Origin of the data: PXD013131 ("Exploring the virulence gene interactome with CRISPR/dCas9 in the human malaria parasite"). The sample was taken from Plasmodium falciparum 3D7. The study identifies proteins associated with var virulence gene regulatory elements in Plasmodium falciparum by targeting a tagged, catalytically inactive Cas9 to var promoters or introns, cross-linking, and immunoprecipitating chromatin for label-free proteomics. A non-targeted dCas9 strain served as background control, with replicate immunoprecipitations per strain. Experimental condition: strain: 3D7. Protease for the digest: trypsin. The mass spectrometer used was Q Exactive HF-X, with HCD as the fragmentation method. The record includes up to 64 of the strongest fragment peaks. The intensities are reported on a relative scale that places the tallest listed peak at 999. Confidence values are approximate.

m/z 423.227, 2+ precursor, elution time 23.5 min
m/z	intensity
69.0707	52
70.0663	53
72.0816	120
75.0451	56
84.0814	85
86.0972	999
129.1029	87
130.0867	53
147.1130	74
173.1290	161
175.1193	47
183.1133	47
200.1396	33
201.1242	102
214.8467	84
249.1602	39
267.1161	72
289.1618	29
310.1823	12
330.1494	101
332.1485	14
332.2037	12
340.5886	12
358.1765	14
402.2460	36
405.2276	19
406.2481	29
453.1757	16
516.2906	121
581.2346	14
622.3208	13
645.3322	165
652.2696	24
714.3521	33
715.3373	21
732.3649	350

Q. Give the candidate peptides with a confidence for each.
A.
1) ISENLNR - 99%

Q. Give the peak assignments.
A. imm L/I = 86.0972, y6 = 732.3649, y5 = 645.3322, a2 = 173.1290, y4 = 516.2906, b2 = 201.1242, y1 = 175.1193, b2-H2O = 183.1133, y3 = 402.2460, y6-H2O = 714.3521, y2 = 289.1618, y6-NH3 = 715.3373, y6-NH3^2 = 358.1765

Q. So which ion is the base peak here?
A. m/z 86.0972: imm L/I, the immonium ion of leucine or isoleucine.